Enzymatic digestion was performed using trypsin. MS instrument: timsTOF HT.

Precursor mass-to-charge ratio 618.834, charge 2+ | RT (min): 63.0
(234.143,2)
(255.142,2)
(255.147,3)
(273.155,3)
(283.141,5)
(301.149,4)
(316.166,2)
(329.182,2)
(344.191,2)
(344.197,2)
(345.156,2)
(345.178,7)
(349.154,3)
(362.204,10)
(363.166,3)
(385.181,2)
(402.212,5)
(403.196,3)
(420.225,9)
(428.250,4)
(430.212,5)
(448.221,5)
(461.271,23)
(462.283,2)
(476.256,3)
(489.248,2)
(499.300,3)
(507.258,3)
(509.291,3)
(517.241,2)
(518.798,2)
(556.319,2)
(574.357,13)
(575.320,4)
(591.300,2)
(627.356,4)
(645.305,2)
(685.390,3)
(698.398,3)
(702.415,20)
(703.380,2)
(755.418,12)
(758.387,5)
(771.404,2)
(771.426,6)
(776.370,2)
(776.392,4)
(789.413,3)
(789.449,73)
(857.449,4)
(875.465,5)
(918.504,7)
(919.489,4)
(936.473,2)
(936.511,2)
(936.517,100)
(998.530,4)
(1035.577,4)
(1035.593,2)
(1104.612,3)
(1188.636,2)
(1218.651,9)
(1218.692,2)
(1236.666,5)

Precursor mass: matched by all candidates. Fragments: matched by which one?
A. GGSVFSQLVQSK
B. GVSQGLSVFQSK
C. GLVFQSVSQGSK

Option A, GGSVFSQLVQSK. Counting the matched b and y ions gives 12 for A, 3 for B and 1 for C.

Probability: 99%
Peak assignments:
936.517,y8
789.449,y7
461.271,y4
702.415,y6
574.357,y5
362.204,y3
420.225,a5
345.178,y3-NH3
918.504,y8-H2O
283.141,b4-H2O
758.387,b8-H2O
875.465,b9
448.221,b5
1236.666,precursor
430.212,b5-H2O
301.149,b4
857.449,b9-H2O
1035.577,y9
919.489,y8-NH3
428.250,int. SQLV
776.392,b8
1104.612,y10-H2O
363.166,int. FSQ
685.390,y6-NH3
273.155,a4
509.291,y9-H2O 2+
329.182,int. SQL
344.191,y3-H2O
345.156,int. FSQ-H2O
517.241,b6-H2O
645.305,b7-H2O
234.143,y2